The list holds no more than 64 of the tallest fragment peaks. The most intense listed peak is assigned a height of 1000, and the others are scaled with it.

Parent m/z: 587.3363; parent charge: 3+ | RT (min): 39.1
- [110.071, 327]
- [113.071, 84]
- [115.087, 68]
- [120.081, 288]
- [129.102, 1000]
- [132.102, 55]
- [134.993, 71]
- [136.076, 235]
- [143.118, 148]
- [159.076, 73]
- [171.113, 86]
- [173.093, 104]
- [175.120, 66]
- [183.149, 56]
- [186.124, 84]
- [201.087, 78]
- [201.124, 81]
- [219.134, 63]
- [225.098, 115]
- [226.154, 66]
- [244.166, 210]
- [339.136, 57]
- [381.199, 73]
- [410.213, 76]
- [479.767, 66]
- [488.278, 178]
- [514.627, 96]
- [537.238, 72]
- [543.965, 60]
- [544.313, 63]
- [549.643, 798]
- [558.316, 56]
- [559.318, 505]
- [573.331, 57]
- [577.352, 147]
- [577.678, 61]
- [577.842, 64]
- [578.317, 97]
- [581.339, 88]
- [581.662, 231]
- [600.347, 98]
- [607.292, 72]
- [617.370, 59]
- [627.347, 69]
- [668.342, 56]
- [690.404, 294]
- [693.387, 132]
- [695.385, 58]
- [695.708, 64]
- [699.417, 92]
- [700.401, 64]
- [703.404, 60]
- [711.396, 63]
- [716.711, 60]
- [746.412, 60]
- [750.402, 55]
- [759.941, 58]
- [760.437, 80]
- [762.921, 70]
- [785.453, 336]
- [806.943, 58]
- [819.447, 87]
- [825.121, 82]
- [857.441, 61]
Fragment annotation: 132.102 (y1) | 219.134 (y2) | 785.453 (y7) | 577.352 (y10++) | 690.404 (y12++) | 225.098 (b2) | 381.199 (b3) | 607.292 (b5) | 819.447 (b7) | 488.278 (b8++) | 693.387 (b12++) | 201.124 (y2-H2O) | 759.941 (y13-NH3++) | 479.767 (b8-NH3++) | 762.921 (b13-NH3++) | 581.662 (precursor-NH3+++) | 110.071 (H immonium) | 760.437 (y13-NH3++ M+1)
Hits: {"SHRPELVRPALERSL": 0.99}
Chemical formula: C76H130N26O22
Mass error: +1.0 ppm
Intensity explained: 29%
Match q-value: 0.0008
Order not fixed by the main ion series: S1-H2, P4-E5, L6-V7, P9-E12

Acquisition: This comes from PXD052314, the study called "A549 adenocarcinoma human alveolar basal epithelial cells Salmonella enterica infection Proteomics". The study covers Escherichia coli and Homo sapiens. Digestion: none; peptides measured without protease treatment. Acquisition details: instrument Orbitrap Exploris 480, fragmentation HCD.